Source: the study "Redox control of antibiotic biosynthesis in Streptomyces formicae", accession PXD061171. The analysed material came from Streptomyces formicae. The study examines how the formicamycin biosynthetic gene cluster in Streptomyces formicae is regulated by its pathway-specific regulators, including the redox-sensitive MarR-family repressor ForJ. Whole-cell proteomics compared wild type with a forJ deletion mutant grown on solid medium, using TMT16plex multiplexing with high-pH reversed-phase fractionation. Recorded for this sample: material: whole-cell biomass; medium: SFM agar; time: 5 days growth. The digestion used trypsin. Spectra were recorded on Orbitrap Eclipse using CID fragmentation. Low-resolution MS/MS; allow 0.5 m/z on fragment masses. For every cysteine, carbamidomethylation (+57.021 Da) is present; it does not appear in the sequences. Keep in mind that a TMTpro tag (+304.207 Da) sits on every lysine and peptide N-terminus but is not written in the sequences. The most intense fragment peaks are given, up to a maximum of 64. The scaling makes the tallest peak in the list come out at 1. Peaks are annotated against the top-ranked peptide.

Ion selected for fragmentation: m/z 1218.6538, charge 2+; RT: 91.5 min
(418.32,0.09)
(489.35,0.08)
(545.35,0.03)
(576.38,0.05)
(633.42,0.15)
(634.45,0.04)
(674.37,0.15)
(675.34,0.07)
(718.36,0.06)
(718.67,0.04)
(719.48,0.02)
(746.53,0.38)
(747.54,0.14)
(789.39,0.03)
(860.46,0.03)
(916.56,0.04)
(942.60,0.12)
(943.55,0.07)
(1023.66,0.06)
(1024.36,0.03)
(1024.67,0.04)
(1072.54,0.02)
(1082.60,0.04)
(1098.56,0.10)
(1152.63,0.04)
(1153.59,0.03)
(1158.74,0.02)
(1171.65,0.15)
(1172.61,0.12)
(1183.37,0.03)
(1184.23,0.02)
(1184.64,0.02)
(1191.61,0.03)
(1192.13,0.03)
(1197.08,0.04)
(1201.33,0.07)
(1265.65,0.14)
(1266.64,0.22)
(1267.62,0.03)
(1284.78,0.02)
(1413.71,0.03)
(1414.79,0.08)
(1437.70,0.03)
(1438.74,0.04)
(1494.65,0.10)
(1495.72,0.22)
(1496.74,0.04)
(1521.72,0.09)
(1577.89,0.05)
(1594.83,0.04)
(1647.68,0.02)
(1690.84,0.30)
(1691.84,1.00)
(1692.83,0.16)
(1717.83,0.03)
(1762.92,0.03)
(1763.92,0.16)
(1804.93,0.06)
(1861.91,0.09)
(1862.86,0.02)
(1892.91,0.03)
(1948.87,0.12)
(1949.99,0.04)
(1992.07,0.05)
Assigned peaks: 545.35 [y(5)] | 674.37 [y(6) +E] | 789.39 [y(7) +D] | 860.46 [y(8) +A] | 1023.66 [y(9) +Y] | 1152.63 [y(10) +E] | 1265.65 [y(11) +L] | 1437.70 [y(13) +GD] | 1494.65 [y(14) +G] | 1690.84 [y(16) +PV] | 418.32 [b(1) +L] | 489.35 [b(2) +A] | 576.38 [b(3) +S] | 633.42 [b(4) +G] | 746.53 [b(5) +L] | 942.60 [b(7) +PV] | 1171.65 [b(10) +GGD] | 1284.78 [b(11) +L] | 1413.71 [b(12) +E] | 1762.92 [b(15) +YAD] | 1266.64 [b(11)-H2O] | 634.45 [b(4) 13C] | 675.34 [y(6) 13C] | 747.54 [b(5) 13C] | 943.55 [b(7) 13C] | 1172.61 [b(10) 13C] | 1267.62 [b(11)-H2O 13C]
Sequence: LASGLPVGGDLEYADEVTLGR (confident, 99%)
Modifications: only the fixed ones
Elemental formula: C101[13C]7H175N25[15N]2O36
Mass error: +2.5 ppm
Backbone bonds with an ion: 14 of 20
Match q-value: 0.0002
From protein: Recombination protein RecR (recR, A0A291QCF3)
Location: 169-189
Stretches of unproven order: P6-V7, G9-D10, V17-R21